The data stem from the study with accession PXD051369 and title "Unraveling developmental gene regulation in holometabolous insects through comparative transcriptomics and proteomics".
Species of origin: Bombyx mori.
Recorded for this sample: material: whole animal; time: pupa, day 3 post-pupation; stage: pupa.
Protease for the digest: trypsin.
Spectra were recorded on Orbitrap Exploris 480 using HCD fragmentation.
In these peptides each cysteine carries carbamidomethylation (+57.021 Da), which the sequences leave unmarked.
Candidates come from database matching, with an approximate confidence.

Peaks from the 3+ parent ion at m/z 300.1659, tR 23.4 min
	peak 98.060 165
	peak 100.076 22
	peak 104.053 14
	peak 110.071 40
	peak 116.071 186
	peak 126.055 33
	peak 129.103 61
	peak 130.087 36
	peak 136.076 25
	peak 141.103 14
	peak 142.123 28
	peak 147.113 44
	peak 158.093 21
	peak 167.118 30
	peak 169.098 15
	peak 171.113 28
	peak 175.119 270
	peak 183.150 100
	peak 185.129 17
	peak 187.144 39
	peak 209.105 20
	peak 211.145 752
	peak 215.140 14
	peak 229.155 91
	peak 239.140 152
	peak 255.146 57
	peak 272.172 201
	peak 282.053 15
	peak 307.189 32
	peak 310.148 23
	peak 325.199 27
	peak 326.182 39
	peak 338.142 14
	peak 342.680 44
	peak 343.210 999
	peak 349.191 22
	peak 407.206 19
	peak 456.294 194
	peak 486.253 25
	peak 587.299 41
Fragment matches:
ion	m/z
y1-H2O	129.103
y1	147.113
y6^2+	342.680
y5	587.299
imm. H	110.071
a2	187.144
y1-NH3	130.087
y4	486.253
y3	349.191
imm. M	104.053
b2	215.140
Leading candidate: ITPTHAMK (probable)
Mods: none
Molecular formula: C39H67N11O11S
Calculated mass: 897.4742 Da
Precursor mass error: +1.8 ppm
Intensity explained: 10%
Bond coverage: 5 of 7
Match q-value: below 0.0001
Source protein: RRM domain-containing protein (692785, A0A8R2GAW2)
Taxon: Bombyx mori
Precursor neutral mass: 897.476 Da
Order taken from the database: I1-T2, A6-M7